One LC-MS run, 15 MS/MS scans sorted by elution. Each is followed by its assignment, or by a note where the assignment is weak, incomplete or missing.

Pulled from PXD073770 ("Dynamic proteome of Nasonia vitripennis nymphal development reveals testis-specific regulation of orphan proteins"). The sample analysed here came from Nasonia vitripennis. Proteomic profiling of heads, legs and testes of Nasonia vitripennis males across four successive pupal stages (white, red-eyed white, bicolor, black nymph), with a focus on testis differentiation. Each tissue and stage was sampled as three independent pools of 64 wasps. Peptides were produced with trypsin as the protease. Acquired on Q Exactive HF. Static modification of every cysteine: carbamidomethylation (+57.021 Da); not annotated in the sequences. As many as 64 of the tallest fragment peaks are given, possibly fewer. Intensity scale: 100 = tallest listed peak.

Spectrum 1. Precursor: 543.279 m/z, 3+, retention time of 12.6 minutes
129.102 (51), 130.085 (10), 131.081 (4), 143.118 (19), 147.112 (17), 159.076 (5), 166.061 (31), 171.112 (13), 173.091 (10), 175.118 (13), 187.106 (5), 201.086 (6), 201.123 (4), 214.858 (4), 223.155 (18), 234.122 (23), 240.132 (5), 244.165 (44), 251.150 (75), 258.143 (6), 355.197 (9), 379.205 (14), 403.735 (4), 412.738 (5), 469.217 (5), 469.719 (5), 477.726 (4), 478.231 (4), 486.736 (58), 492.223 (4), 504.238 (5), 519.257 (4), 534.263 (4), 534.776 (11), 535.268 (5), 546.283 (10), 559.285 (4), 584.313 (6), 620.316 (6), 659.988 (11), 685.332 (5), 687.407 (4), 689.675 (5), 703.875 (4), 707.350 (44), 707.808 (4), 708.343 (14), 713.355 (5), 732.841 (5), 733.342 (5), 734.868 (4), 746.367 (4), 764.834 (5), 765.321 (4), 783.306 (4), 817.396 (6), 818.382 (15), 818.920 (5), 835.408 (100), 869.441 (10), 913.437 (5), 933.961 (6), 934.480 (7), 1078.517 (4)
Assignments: y1 = 147.112, y5 = 546.283, y12²⁺ = 685.332, y13²⁺ = 734.868, y14³⁺ = 519.257, b2 = 159.076, b3 = 258.143, y1-H2O = 129.102, y1-NH3 = 130.085, b3-H2O = 240.132, a2 = 131.081
Best candidate: ASVDHLSNEKAAQEK isolated at M+1
Est. probability: 70%

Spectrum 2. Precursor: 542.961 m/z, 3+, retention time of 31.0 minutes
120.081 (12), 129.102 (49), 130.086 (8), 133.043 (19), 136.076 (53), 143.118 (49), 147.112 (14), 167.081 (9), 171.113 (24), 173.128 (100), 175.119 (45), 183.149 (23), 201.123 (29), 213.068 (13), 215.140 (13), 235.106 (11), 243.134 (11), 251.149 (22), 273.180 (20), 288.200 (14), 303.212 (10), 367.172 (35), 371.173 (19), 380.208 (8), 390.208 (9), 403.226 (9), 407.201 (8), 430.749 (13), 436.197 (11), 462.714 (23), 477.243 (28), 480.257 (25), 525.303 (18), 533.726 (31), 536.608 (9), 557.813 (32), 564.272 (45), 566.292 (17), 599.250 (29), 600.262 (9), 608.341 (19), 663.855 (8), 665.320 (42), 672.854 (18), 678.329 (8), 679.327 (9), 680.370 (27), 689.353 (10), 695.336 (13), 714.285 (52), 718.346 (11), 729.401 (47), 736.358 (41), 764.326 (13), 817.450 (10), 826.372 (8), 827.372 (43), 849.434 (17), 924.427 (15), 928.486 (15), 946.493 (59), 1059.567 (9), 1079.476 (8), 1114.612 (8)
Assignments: y1 = 175.119, y3 = 390.208, y4 = 477.243, y5 = 564.272, y6 = 665.320, y7 = 736.358, y8 = 849.434, y9 = 946.493, y10 = 1059.567, b2 = 201.123, b6 = 680.370, y7-H2O = 718.346, y9-H2O = 928.486, b7-H2O²⁺ = 380.208, a2 = 173.128, internal TQH = 367.172, internal TQHL = 480.257
Best candidate: TVTQHLPLATSSQSR isolated at M+1
Est. probability: 99%

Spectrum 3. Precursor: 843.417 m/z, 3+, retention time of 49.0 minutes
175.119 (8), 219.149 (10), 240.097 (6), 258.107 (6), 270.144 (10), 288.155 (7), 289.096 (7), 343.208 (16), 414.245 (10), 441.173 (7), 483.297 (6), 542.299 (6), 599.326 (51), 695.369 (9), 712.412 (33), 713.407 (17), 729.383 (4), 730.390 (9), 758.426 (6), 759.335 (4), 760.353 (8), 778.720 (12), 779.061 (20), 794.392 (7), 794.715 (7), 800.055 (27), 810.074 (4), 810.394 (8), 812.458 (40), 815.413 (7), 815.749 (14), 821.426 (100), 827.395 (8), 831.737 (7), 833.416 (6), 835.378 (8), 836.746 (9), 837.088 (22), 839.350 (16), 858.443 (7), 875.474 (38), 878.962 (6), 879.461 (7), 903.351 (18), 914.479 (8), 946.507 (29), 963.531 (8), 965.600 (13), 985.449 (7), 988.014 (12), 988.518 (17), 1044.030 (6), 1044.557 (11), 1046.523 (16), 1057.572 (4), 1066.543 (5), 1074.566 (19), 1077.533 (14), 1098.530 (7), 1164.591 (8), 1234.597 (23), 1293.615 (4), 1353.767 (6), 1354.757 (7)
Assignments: y1 = 175.119, y3 = 343.208, y4 = 414.245, y5 = 542.299, y6 = 599.326, y7 = 712.412, y8 = 875.474, y9 = 946.507, y10 = 1074.566, y11 = 1234.597, y21³⁺ = 800.055, b2 = 258.107, b11 = 1293.615, b2-H2O = 240.097, b6-H2O = 695.369, b7-H2O = 858.443
Best candidate: EQVKEVYM[Oxidation]GNVCQAYLGQAPAR isolated at M+1
Est. probability: 85%

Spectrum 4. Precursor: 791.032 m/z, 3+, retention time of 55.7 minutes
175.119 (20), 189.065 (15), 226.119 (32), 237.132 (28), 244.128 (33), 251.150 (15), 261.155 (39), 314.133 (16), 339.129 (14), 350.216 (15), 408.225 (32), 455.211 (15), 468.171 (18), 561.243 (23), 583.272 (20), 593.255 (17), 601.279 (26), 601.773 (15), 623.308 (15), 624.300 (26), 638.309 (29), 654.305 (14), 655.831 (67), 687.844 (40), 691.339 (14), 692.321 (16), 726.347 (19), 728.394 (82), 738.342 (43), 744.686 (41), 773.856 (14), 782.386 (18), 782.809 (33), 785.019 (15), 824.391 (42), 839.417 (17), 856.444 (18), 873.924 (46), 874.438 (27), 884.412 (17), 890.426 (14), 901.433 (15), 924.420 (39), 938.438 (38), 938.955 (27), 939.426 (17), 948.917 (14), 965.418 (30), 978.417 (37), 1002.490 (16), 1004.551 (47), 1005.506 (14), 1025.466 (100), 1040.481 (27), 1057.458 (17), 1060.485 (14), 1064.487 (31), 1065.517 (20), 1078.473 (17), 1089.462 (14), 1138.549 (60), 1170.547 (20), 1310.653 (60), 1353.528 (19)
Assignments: no assignments
Best candidate: unassigned

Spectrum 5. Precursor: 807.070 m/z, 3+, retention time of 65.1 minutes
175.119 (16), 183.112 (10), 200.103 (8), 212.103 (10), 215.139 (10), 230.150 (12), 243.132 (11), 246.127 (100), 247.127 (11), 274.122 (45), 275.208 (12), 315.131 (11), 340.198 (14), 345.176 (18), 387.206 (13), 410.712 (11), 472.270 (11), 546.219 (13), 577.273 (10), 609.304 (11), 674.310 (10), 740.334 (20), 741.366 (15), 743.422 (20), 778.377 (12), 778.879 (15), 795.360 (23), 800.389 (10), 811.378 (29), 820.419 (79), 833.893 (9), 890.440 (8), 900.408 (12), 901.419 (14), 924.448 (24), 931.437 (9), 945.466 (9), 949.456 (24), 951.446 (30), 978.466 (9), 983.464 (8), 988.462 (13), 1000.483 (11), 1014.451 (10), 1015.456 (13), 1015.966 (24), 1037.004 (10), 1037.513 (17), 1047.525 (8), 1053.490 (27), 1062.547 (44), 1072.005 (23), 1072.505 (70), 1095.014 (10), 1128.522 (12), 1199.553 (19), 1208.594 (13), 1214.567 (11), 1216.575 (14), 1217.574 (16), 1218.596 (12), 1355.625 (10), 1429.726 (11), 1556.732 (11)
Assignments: y2 = 275.208, y7 = 820.419, y7²⁺ = 410.712, y8 = 949.456, y9 = 1062.547, y13 = 1429.726, y18²⁺ = 1037.004, b2 = 230.150, b3 = 345.176, b7 = 901.419, b8 = 988.462, b10 = 1199.553, b12 = 1355.625, b19²⁺ = 1072.005, y8-H2O = 931.437, parent-H2O³⁺ = 800.389, internal PFEGD = 546.219, internal PFEGDK = 674.310, y18²⁺ 13C = 1037.513, b19²⁺ 13C = 1072.505
Best candidate: TKDPWLCSPNGVLEPFEGDKK isolated at M+2
Est. probability: 90%

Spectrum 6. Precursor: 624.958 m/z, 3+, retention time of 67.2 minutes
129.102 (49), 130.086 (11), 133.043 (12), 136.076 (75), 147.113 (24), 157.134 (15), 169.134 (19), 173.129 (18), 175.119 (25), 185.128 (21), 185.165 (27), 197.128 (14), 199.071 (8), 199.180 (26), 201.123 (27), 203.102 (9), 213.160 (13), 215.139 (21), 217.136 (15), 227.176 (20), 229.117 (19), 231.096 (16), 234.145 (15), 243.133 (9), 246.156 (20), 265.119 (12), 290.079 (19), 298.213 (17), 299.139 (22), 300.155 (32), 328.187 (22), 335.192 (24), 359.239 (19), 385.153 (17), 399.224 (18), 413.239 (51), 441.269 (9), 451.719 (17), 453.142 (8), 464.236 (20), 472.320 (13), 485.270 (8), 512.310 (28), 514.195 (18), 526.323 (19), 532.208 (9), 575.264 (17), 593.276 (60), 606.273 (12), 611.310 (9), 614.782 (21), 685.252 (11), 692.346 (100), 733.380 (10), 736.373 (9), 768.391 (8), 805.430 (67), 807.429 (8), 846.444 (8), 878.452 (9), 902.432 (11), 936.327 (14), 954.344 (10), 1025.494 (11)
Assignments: y1 = 147.113, y2 = 234.145, y3 = 335.192, y4 = 464.236, y5 = 593.276, y6 = 692.346, y7 = 805.430, b2 = 243.133, b4 = 532.208, b8 = 954.344, y1-H2O = 129.102, y1-NH3 = 130.086, y5-H2O = 575.264, b3-H2O = 385.153, b4-H2O = 514.195, a2 = 215.139, internal CEY = 453.142, imm(C(cam)) = 133.043, imm(Y) = 136.076
Best candidate: EICEYGDSLLVEETSK isolated at M+1
Est. probability: 99%

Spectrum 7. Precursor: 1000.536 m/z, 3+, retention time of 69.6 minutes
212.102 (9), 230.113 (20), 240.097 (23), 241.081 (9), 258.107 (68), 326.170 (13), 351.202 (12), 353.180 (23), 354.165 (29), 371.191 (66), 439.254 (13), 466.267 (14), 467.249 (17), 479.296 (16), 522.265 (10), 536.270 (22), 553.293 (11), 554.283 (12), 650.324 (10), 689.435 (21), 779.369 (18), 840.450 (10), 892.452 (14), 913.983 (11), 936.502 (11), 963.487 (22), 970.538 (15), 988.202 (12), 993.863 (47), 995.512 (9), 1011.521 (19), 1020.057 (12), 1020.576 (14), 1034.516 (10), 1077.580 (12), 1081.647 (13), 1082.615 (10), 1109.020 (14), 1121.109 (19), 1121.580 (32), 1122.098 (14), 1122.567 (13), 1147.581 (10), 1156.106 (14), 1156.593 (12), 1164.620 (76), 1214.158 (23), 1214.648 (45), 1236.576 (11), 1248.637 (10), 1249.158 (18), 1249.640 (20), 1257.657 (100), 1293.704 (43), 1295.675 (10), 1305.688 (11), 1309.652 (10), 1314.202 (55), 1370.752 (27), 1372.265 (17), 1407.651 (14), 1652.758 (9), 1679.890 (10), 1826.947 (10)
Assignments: y3 = 351.202, y4 = 479.296, y6 = 689.435, y9 = 1081.647, y11 = 1293.704, y15 = 1679.890, y15²⁺ = 840.450, y16 = 1826.947, y16²⁺ = 913.983, y17²⁺ = 970.538, y18²⁺ = 1020.057, y19²⁺ = 1077.580, y20²⁺ = 1121.109, y21²⁺ = 1164.620, y22²⁺ = 1214.158, y23²⁺ = 1257.657, y24²⁺ = 1314.202, y25²⁺ = 1370.752, b2 = 258.107, b3 = 371.191, y8-NH3 = 936.502, y21-NH3²⁺ = 1156.106, y23-H2O²⁺ = 1248.637, y23-NH3²⁺ = 1249.158, y24-NH3²⁺ = 1305.688, b2-H2O = 240.097, b2-NH3 = 241.081, b3-H2O = 353.180, b3-NH3 = 354.165, b4-H2O = 466.267, b4-NH3 = 467.249, b5-H2O = 553.293, b5-NH3 = 554.283, b17-H2O²⁺ = 892.452, a2 = 230.113, parent-H2O³⁺ = 993.863
Best candidate: QEIISVSSDVLFSNGKPDKYTPIKFGK isolated at M+2
Est. probability: 99%

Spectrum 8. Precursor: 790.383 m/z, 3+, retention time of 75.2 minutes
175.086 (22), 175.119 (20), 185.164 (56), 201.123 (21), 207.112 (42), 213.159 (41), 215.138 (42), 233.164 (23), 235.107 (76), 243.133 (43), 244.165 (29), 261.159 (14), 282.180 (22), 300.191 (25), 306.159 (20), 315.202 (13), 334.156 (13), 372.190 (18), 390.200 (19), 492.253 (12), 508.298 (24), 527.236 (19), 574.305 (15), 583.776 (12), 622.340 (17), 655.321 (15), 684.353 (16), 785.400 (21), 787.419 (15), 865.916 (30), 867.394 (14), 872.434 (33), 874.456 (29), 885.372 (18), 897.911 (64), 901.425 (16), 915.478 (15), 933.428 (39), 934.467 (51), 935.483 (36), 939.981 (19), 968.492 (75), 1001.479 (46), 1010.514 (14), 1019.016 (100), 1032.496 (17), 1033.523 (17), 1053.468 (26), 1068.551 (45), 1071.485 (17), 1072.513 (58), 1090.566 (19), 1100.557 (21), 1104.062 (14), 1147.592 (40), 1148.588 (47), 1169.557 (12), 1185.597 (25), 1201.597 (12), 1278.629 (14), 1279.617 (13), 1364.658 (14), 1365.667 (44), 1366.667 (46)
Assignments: y4 = 492.253, y5 = 655.321, y7 = 915.478, y9 = 1100.557, y10 = 1201.597, y11 = 1364.658, y15²⁺ = 897.911, y16²⁺ = 933.428, b2 = 243.133, b3 = 390.200, y3-NH3 = 315.202, y15-CH4SO²⁺ = 865.916, y16-CH4SO²⁺ = 901.425, b3-H2O = 372.190, a2 = 215.138, y11 13C = 1365.667, y11 13C2 = 1366.667
Best candidate: ELFIAPEGM[Oxidation]YTGQFLYCGKK isolated at M+1
Est. probability: 98%

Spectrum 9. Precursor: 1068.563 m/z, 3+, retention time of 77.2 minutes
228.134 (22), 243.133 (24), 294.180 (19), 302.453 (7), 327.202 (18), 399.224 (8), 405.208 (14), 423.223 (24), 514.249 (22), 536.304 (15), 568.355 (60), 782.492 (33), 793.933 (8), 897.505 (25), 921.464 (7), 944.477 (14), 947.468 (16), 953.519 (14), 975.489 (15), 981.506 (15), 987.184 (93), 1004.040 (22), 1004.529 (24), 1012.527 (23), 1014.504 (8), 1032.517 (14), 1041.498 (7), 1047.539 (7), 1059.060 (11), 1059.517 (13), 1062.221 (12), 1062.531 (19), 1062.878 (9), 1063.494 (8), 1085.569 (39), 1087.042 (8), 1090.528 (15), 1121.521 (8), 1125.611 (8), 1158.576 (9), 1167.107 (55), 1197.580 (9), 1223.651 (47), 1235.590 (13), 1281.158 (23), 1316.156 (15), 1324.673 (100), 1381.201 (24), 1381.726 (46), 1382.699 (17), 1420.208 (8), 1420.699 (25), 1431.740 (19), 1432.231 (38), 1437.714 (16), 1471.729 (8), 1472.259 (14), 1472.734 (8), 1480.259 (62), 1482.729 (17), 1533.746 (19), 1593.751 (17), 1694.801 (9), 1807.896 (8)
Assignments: y5 = 568.355, y7 = 782.492, y8 = 897.505, y9 = 1012.527, y10 = 1125.611, y14²⁺ = 793.933, y16²⁺ = 953.519, y17²⁺ = 1004.040, y18²⁺ = 1085.569, y19²⁺ = 1167.107, y20²⁺ = 1223.651, y21²⁺ = 1281.158, y22²⁺ = 1324.673, y23²⁺ = 1381.201, y24²⁺ = 1431.740, y25²⁺ = 1480.259, y25³⁺ = 987.184, b2 = 243.133, b9 = 1032.517, y19-NH3²⁺ = 1158.576, y22-NH3²⁺ = 1316.156, y25-NH3²⁺ = 1471.729, b4-H2O = 423.223, b5-H2O = 536.304, b9-H2O = 1014.504, b15-H2O = 1807.896, b18-NH3²⁺ = 1087.042, a9 = 1004.529, parent-NH3³⁺ = 1062.221, internal IN = 228.134, internal PTIS = 399.224, internal PTISD = 514.249, y24²⁺ 13C = 1432.231
Best candidate: ELPTISDLYYTYRPINHLDDTIPPARK isolated at M+2
Est. probability: 99%

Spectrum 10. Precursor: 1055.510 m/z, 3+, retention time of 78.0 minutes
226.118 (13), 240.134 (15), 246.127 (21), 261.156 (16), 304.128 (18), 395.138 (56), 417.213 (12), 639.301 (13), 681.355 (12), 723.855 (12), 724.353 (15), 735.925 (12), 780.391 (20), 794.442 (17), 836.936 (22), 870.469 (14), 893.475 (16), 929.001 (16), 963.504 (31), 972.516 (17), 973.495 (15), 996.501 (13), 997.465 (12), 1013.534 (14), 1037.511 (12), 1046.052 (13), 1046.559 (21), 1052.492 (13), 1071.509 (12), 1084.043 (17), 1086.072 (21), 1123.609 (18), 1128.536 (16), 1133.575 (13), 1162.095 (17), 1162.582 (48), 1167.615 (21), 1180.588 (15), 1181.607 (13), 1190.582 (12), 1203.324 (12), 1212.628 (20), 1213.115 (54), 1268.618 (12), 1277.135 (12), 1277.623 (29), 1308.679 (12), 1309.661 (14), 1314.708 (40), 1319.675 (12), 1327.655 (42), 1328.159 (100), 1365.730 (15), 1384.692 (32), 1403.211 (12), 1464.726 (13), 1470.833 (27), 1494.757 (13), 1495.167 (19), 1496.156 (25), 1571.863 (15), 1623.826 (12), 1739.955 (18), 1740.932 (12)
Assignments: y5 = 639.301, y9 = 1052.492, y10 = 1180.588, y11 = 1308.679, y13 = 1494.757, y14 = 1623.826, y20²⁺ = 1133.575, y21²⁺ = 1162.095, y22²⁺ = 1212.628, y23²⁺ = 1277.135, y24²⁺ = 1327.655, b3 = 395.138, b20²⁺ = 1084.043, y10-H2O = 1162.582, y23-NH3²⁺ = 1268.618, y24²⁺ 13C = 1328.159
Best candidate: YACITETGVSEDVIESVKKGEQVTFDEK isolated at M+3
Est. probability: 90%

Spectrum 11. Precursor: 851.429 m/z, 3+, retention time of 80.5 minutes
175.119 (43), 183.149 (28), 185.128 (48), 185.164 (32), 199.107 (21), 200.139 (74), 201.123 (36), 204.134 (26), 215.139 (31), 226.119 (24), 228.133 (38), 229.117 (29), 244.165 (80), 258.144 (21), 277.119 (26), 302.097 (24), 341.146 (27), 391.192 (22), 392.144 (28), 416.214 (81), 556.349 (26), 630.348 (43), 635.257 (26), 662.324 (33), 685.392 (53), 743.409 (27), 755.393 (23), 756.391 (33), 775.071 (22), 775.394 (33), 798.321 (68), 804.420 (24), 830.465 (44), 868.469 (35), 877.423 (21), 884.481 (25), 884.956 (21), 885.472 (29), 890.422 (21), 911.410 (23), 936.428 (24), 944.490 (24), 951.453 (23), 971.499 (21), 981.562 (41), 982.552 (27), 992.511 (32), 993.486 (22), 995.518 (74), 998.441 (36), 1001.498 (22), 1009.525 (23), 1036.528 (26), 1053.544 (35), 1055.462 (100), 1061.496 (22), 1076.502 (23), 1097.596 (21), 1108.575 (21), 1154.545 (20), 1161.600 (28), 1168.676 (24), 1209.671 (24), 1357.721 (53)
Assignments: y1 = 175.119, y3 = 391.192, y5 = 635.257, y6 = 798.321, y7 = 911.410, y8 = 998.441, y9 = 1055.462, y10 = 1154.545, b6 = 755.393, b7 = 868.469, b8 = 981.562, b10 = 1209.671, internal GSL = 258.144, internal DEG = 302.097, b6 13C = 756.391
Best candidate: VNYIHQLILDEGVGSLYEDSER isolated at M+3
Est. probability: 99%

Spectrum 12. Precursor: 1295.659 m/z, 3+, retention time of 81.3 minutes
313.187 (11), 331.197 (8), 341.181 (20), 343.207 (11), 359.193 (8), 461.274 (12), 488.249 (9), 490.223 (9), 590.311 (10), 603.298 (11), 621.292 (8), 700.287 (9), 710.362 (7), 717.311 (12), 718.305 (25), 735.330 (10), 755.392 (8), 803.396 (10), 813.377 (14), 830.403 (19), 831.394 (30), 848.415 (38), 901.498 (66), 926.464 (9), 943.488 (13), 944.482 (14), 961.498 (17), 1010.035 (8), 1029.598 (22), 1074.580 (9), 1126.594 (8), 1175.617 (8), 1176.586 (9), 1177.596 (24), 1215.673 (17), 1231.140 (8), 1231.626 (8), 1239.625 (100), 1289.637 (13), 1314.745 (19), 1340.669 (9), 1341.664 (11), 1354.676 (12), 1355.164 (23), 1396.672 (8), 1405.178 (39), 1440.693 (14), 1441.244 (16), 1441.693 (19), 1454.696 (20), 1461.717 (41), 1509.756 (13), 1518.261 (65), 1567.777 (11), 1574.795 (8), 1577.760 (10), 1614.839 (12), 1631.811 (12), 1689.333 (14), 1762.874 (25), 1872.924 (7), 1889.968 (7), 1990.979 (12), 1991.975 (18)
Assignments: y4 = 461.274, y5 = 590.311, y8 = 901.498, y9 = 1029.598, y10 = 1215.673, y11 = 1314.745, y14 = 1614.839, y16 = 1889.968, y19²⁺ = 1126.594, y21²⁺ = 1239.625, y23²⁺ = 1354.676, y24²⁺ = 1405.178, y25²⁺ = 1461.717, y26²⁺ = 1518.261, y27²⁺ = 1574.795, y29²⁺ = 1689.333, y30²⁺ = 1762.874, b4 = 359.193, b6 = 621.292, b7 = 735.330, b8 = 848.415, b9 = 961.498, b10 = 1074.580, b11 = 1175.617, b15 = 1631.811, y16-NH3 = 1872.924, y21-NH3²⁺ = 1231.140, y24-NH3²⁺ = 1396.672, y26-NH3²⁺ = 1509.756, b4-H2O = 341.181, b5-H2O = 488.249, b7-H2O = 717.311, b7-NH3 = 718.305, b8-H2O = 830.403, b8-NH3 = 831.394, b9-H2O = 943.488, b9-NH3 = 944.482, a4 = 331.197
Best candidate: SGTIFDNILLTDDPEYAKQFGQDVWKPTIEGEKK isolated at M+2
Est. probability: 99%

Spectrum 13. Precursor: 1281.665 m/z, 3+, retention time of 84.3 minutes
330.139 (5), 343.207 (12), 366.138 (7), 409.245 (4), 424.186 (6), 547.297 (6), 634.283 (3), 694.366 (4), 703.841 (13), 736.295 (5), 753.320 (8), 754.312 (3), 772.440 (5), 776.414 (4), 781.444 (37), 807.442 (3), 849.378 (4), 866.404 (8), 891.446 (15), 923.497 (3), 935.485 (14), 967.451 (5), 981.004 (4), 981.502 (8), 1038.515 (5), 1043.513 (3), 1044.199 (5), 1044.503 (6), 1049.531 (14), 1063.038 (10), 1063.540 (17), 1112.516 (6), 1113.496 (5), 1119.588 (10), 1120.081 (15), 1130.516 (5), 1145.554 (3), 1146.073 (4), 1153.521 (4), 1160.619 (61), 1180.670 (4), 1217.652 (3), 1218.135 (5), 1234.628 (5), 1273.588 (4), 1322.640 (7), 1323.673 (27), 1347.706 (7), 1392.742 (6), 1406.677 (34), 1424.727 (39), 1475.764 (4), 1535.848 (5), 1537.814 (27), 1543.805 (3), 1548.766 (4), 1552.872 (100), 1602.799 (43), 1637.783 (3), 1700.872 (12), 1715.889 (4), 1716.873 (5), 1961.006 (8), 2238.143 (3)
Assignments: y9 = 923.497, y10 = 1038.515, y11 = 1153.521, y14 = 1406.677, y14²⁺ = 703.841, y16 = 1602.799, y17 = 1715.889, b6 = 776.414, b7 = 891.446, b11 = 1392.742, b18²⁺ = 1063.038, b19 = 2238.143, b19²⁺ = 1119.588, b21²⁺ = 1217.652, b18²⁺ 13C = 1063.540, b19²⁺ 13C = 1120.081
Best candidate: KEYILEDPKLYPFLSCGALPVPGVDDAAEFASTVK isolated at M+3
Est. probability: 90%

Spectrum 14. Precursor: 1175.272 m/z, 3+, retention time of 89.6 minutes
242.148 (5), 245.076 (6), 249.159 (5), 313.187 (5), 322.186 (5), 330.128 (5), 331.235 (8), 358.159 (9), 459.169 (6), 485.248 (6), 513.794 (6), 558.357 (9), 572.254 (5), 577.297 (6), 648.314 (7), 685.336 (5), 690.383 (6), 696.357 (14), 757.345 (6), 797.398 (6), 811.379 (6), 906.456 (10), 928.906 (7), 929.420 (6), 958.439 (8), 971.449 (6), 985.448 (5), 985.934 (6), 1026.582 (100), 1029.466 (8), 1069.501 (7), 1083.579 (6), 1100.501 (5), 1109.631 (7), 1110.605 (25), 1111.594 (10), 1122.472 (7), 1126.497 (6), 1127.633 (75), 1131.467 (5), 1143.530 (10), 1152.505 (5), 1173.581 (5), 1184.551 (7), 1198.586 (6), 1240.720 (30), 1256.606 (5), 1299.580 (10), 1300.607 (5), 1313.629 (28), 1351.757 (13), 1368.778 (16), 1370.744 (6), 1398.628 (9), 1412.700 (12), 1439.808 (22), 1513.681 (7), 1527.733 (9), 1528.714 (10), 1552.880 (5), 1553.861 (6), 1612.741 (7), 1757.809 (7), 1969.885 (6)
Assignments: y3 = 331.235, y5 = 558.357, y9 = 1026.582, y9²⁺ = 513.794, y10 = 1127.633, y11 = 1240.720, y12 = 1368.778, y13 = 1439.808, y14 = 1552.880, b5 = 577.297, b6 = 690.383, b8 = 906.456, b9 = 1069.501, b10 = 1184.551, b11 = 1299.580, b12 = 1398.628, b13 = 1513.681, b13²⁺ = 757.345, b14 = 1612.741, b16²⁺ = 928.906, b17 = 1969.885, b17²⁺ = 985.448, y10-H2O = 1109.631, y10-NH3 = 1110.605, y12-NH3 = 1351.757, a2 = 249.159, internal QL = 242.148, internal DE = 245.076, internal LAQ = 313.187, internal DDV = 330.128, internal DEL = 358.159, internal DVDE = 459.169, internal PEEINI = 696.357
Best candidate: LYGKDLSEYDDVDVDELLAQLTPEEINILAK isolated at M+2
Est. probability: 99%

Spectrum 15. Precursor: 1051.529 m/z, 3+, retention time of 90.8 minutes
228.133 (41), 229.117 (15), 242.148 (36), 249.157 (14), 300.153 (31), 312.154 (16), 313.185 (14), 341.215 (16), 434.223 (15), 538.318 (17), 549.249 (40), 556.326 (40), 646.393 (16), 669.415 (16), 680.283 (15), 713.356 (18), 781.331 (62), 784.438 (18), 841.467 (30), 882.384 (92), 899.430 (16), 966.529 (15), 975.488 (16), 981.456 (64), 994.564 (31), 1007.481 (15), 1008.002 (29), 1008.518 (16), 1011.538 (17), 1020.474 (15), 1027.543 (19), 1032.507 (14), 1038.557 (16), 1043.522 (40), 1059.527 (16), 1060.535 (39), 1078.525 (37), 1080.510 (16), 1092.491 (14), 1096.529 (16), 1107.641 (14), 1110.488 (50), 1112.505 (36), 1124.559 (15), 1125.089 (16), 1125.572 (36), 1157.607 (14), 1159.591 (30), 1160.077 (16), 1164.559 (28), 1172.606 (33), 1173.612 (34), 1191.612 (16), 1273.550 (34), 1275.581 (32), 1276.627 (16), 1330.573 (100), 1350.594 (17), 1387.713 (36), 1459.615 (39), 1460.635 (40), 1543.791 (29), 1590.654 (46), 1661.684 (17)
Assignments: y4 = 434.223, y5 = 549.249, y6 = 680.283, y7 = 781.331, y8 = 882.384, y9 = 981.456, y10 = 1110.488, y11 = 1273.550, y12 = 1330.573, y13 = 1459.615, y14 = 1590.654, y15 = 1661.684, b5 = 556.326, b6 = 669.415, b7 = 784.438, b9 = 994.564, b10 = 1107.641, y10-H2O = 1092.491, b5-H2O = 538.318, internal ID = 229.117, internal LQ = 242.148, internal ALQ = 313.185
Best candidate: VLITEIDPIIALQAAMEGYEVTTMDEASK isolated at M+1
Est. probability: 80%
Runners-up: VLITEIDPIIALQ[Deamidated]AAMEGYEVTTMDEASK 15%